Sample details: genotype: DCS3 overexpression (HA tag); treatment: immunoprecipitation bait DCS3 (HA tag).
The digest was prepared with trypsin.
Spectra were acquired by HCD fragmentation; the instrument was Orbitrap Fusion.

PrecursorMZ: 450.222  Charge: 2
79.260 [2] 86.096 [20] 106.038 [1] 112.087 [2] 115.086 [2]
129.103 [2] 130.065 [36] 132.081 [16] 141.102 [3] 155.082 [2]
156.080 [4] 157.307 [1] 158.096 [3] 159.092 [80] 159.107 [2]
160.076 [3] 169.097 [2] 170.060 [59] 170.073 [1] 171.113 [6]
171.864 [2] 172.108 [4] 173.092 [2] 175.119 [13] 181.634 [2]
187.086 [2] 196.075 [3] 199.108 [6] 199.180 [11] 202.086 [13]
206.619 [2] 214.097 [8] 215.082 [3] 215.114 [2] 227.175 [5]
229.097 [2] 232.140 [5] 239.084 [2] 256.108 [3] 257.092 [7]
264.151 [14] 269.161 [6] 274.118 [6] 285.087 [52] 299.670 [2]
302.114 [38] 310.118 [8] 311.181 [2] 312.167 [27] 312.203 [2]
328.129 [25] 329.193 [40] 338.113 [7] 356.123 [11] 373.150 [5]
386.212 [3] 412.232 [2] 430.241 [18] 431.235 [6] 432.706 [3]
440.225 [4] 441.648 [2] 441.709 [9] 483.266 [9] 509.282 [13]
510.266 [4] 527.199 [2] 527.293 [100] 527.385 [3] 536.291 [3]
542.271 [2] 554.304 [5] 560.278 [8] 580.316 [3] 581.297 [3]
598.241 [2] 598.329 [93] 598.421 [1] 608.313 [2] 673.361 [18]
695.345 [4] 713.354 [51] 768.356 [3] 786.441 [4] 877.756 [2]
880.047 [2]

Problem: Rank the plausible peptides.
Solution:
* WDAPTPGR (99%)

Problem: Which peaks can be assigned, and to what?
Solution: {"immonium R-NH3": 112.087, "AP-CO internal": 141.102, "PG internal": 155.082, "immonium W": 159.092, "AP internal": 169.097, "PT-CO internal": 171.113, "y1": 175.119, "PT internal": 199.108, "y4-H2O^2": 206.619, "y2-NH3": 215.114, "y2": 232.140, "y5^2": 264.151, "a2": 274.118, "y6^2": 299.670, "b2": 302.114, "y3-H2O": 311.181, "y3-NH3": 312.167, "y3": 329.193, "b3": 373.150, "y4-H2O": 412.232, "y4": 430.241, "precursor-NH3^2": 441.709, "y5-H2O": 509.282, "y5-NH3": 510.266, "y5": 527.293, "y6-H2O": 580.316, "y6": 598.329, "y7-H2O": 695.345, "y7": 713.354}

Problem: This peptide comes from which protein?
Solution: (thale cress) hypothetical protein (AN1_LOCUS26742, A0A654GF01), residues 227 to 234; it is shared, with other genes numbering 2.

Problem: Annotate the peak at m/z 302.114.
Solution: At m/z 302.114 the ion is b2, which denotes the first 2 residues (WD), charge 1+.

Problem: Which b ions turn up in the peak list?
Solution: b2 and b3.